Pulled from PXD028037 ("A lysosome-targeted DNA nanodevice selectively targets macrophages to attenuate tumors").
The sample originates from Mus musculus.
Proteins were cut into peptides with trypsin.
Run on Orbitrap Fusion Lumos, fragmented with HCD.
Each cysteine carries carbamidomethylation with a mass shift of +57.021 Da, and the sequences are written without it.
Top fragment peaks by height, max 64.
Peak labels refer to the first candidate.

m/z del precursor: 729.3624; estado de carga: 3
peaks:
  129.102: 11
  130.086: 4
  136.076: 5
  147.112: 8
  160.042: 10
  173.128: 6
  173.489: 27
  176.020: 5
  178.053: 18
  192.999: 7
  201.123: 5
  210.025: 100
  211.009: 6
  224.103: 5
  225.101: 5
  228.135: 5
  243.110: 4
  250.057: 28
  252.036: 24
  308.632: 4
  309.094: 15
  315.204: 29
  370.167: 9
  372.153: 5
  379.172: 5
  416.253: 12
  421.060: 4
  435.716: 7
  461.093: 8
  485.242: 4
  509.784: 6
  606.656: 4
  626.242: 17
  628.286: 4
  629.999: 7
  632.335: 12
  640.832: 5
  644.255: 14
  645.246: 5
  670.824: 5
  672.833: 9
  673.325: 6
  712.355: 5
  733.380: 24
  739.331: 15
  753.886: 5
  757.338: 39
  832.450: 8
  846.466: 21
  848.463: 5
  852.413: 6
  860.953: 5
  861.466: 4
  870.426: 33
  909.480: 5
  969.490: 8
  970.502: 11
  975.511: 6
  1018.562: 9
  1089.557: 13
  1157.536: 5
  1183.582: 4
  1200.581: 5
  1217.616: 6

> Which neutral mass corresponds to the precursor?
2185.065 Da, which is the difference m/z − 1.00728 multiplied by 3.

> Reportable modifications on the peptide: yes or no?
No reportable modification.

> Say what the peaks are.
130.086 (y1-NH3) | 147.112 (y1) | 201.123 (y2-NH3) | 225.101 (b2) | 228.135 (VQ internal) | 243.110 (QN internal) | 315.204 (y3) | 370.167 (b7-H2O(2+)) | 372.153 (QNE internal) | 379.172 (b7(2+)) | 416.253 (y4) | 435.716 (b8(2+)) | 485.242 (QNEL internal) | 626.242 (b6-H2O) | 632.335 (y6) | 644.255 (b6) | 670.824 (b12(2+)) | 733.380 (y7) | 739.331 (b7-H2O) | 757.338 (b7) | 846.466 (y8) | 852.413 (b8-H2O) | 870.426 (b8) | 969.490 (b9) | 975.511 (y9) | 1089.557 (y10) | 1200.581 (y11-NH3) | 1217.616 (y11)

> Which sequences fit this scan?
HSSCATIIVQNELTSETPAK
Est. probability: 99%

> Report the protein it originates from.
Protein mono-ADP-ribosyltransferase PARP14 (Parp14, Q2EMV9), residues 623 to 642.

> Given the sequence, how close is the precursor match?
The expected m/z is 729.3634, making the error -1.4 ppm.

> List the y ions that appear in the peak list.
y1, y3, y4, y6, y7, y8, y9, y10 and y11.

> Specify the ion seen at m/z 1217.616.
m/z 1217.616 is y11: the last 11 residues (QNELTSETPAK), charge 1+.